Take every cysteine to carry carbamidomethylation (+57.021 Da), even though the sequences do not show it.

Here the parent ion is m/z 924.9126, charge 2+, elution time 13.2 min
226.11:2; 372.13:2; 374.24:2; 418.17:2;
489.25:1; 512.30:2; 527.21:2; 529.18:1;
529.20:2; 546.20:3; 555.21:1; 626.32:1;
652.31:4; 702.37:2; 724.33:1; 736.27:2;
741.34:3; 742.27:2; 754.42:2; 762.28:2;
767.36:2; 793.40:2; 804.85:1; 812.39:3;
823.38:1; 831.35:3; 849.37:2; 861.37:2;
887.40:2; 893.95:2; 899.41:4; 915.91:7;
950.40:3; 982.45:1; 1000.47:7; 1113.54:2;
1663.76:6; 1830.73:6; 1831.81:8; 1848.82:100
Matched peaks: [(374.24, "y3"), (626.32, "y5"), (741.34, "y6"), (812.39, "y7"), (899.41, "y8"), (1000.47, "y9"), (1113.54, "y10"), (652.31, "y11^2+"), (767.36, "y13^2+"), (546.20, "b5"), (736.27, "b6"), (849.37, "b7"), (950.40, "b8"), (724.33, "y6-17"), (982.45, "y9-18"), (823.38, "y14-17^2+"), (887.40, "y15-18^2+"), (831.35, "b7-18"), (915.91, "p-18^2+"), (1848.82, "p")]
Possible peptides:
- GEETEW[+3.9949]ITSADDHNIK - probable
Mods: oxidation to kynurenine on W6; Calculated mass: 1847.8174 Da; Precursor error: -3.6 ppm; Intensity explained: 76%; Precursor neutral mass: 1847.811 Da

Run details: Source species: Akkermansia muciniphila ATCC BAA-835. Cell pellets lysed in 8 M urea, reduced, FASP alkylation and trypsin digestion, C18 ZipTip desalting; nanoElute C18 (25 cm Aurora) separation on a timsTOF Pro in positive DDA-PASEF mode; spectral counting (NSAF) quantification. Recorded for this sample: strain: ATCC BAA-835; treatment: monoculture; medium: BHI base medium; material: cell pellet; time: 24 h. Enzyme: trypsin. The mass spectrometer used for acquisition was timsTOF Pro.